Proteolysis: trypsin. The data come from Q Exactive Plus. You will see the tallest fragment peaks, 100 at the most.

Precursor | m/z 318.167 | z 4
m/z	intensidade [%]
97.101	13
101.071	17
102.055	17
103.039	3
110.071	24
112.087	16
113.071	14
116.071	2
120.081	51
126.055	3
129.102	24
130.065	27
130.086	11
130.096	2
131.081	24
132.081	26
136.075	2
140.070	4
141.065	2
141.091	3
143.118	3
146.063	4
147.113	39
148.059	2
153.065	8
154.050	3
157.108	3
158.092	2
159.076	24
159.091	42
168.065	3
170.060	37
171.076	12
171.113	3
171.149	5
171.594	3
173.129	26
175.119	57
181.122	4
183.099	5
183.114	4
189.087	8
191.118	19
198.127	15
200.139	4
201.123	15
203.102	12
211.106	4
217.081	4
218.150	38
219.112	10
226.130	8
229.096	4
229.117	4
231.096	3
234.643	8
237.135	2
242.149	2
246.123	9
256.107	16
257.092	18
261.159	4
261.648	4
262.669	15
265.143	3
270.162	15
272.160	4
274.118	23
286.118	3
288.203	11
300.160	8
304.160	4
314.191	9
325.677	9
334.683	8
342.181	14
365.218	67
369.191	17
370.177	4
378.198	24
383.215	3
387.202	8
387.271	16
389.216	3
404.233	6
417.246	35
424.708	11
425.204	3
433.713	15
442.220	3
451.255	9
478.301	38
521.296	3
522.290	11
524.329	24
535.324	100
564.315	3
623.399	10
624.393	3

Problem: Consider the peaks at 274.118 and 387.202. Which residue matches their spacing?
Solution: gap=113.084; residue=leucine or isoleucine (L/I); residue mass=113.084

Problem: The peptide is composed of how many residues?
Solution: The peptide has 10 residues.

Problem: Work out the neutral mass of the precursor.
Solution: The value is 1268.639 Da, the product of (m/z − 1.00728) and 4.

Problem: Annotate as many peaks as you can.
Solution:
101.071	Q immonium
102.055	E immonium
110.071	H immonium
112.087	R-NH3 immonium
157.108	y1-H2O
158.092	y1-NH3
159.091	W immonium
175.119	y1
226.130	y3-NH3(2+)
234.643	y3(2+)
246.123	a2
256.107	b2-H2O
261.648	y4-NH3(2+)
270.162	y4(2+)
274.118	b2
314.191	y2-NH3
325.677	y5-H2O(2+)
334.683	y5(2+)
369.191	b3-H2O
378.198	y6(2+)
387.202	b3
433.713	y7-NH3(2+)
451.255	y3-NH3
522.290	y4-NH3

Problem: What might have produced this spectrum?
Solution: WSLQSEAHRR
Estimated confidence: secure

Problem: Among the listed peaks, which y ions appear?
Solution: y1, y3, y4, y5 and y6.

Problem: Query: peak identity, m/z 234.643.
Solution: The peak at m/z 234.643 comes from y3(2+), that is, the last 3 residues (HRR), charge 2+.

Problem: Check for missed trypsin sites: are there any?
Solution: Yes, 1; the enzyme did not cut after R9.